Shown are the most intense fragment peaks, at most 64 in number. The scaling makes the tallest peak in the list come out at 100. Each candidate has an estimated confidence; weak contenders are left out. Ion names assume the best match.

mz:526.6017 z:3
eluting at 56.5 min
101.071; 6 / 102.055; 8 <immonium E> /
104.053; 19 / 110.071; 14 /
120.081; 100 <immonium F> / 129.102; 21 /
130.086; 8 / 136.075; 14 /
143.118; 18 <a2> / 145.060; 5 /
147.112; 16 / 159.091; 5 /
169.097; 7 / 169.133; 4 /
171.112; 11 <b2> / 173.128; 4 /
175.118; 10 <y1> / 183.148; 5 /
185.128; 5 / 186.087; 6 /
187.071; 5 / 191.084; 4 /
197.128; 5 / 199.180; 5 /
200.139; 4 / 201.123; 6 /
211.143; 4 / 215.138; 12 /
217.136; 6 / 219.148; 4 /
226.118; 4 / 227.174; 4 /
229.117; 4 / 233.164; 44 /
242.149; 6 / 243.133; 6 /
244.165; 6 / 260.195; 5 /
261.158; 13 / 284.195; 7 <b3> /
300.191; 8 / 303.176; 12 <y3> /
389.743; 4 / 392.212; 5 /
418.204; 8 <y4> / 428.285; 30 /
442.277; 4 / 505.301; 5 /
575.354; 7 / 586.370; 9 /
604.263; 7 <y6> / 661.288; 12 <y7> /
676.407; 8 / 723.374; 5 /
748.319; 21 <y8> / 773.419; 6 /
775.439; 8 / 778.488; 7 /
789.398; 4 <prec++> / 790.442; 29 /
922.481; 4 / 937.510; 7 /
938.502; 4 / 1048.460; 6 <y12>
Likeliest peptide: GLLFVGSGVSGGEDGAR [0.99]
PTMs: none; Formula: C67H108N20O24; Intensity explained: 34%; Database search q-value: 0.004; Precursor neutral mass: 1576.783 Da; Order taken from the database: G1-L2, F4-V5, G6-V9, G12-E13, G15-A16

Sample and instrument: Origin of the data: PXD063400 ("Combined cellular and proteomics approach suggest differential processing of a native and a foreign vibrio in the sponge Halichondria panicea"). The sample: organism: Halichondria panicea; material: dissociated sponge cells. Protease for the digest: trypsin. Tandem mass spectra were obtained on Q Exactive Plus by means of HCD fragmentation.